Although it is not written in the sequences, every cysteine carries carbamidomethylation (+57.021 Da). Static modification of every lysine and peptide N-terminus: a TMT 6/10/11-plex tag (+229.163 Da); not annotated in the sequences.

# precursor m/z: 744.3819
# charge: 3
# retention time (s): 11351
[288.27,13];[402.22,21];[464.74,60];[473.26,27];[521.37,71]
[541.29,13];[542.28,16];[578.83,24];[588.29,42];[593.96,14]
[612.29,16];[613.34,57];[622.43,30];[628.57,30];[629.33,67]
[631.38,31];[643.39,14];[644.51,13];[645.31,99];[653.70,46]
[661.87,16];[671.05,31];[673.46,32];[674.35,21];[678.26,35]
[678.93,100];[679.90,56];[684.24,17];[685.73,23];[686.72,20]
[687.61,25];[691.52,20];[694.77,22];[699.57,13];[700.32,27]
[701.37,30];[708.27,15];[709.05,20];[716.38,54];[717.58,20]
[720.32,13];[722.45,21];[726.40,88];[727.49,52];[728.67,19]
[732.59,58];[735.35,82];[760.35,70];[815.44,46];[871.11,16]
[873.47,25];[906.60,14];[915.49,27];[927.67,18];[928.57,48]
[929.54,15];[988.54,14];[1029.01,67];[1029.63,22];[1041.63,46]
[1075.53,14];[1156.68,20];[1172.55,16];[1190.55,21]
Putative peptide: TAGELNLLDSDLDGDANIR
Assignment confidence: very strong
Alternative assignments: none found
Modified residues: only the fixed ones; Theoretical neutral mass: 2230.1280 Da; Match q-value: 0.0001; Residues the ladder does not order: T1-L5, G14-D15, A16-N17
Matched peaks: [(288.27, "y2"), (402.22, "y3 or b2"), (473.26, "y4"), (578.83, "b9²⁺"), (588.29, "y5 or b4"), (613.34, "b10-H2O²⁺"), (622.43, "b10²⁺"), (643.39, "y12-H2O²⁺"), (645.31, "y6"), (671.05, "b11-H2O²⁺"), (701.37, "b5"), (709.05, "y13²⁺"), (760.35, "y7"), (815.44, "b6"), (871.11, "b15-H2O²⁺"), (873.47, "y8"), (906.60, "b16-H2O²⁺ or y17-H2O²⁺"), (915.49, "y17²⁺ or b16²⁺"), (928.57, "b7"), (929.54, "b7 13C"), (988.54, "y9"), (1029.01, "b18²⁺"), (1041.63, "b8"), (1075.53, "y10"), (1156.68, "b9"), (1172.55, "y11-H2O"), (1190.55, "y11")]

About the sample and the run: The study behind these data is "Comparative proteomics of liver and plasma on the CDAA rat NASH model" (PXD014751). The sample under study is from Rattus norvegicus. The sample: strain: Han Wistar (RjHan:WI); time: 12 weeks on diet; diet: CDAA and CSAA animals mixed in one TMT plex. For digestion, trypsin was used. Run on Orbitrap Fusion Lumos, fragmented with CID. The fragment scans are low resolution (about ±0.5 m/z).